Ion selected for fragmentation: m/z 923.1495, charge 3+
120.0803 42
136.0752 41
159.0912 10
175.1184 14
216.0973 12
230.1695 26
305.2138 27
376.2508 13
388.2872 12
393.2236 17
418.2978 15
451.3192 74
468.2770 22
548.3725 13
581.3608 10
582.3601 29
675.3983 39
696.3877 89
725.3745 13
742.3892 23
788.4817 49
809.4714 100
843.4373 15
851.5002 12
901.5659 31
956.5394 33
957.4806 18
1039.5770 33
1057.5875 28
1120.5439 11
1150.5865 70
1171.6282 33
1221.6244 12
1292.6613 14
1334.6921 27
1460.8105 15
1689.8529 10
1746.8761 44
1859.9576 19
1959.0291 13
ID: (tmtpro)-YLDLFTNYISLYNTC(cam)MK(tmtpro)
ID confidence: almost certain
Could also be: none
Calculated monoisotopic mass: 2766.4258 Da; Matched intensity: 65%; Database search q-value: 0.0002; From protein: ER lumen protein-retaining receptor 1 (Kdelr1, Q99JH8); Location: 48-64; Organism: Mus musculus
Peaks accounted for: 451.3192: y1 +K(tmtpro); 582.3601: y2 +M; 742.3892: y3 +C(cam); 843.4373: y4 +T; 957.4806: y5 +N; 1120.5439: y6 +Y; 1150.5865: y16++; 468.2770: b1 +(tmtpro)-Y; 581.3608: b2 +L; 696.3877: b3 +D; 809.4714: b4 +L; 956.5394: b5 +F; 1057.5875: b6 +T; 1171.6282: b7 +N; 1334.6921: b8 +Y; 1039.5770: b6-H2O; 216.0973: int TN; 120.0803: imm(F); 136.0752: imm(Y); 305.2138: cleaved tag

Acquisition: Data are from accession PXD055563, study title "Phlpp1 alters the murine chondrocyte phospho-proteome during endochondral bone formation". Sample: Mus musculus. Recorded for this sample: material: chondrocytes; extract: total protein (unenriched); fraction: 03. Enzymatic digestion was performed using trypsin. Instrument used: Orbitrap Fusion Lumos.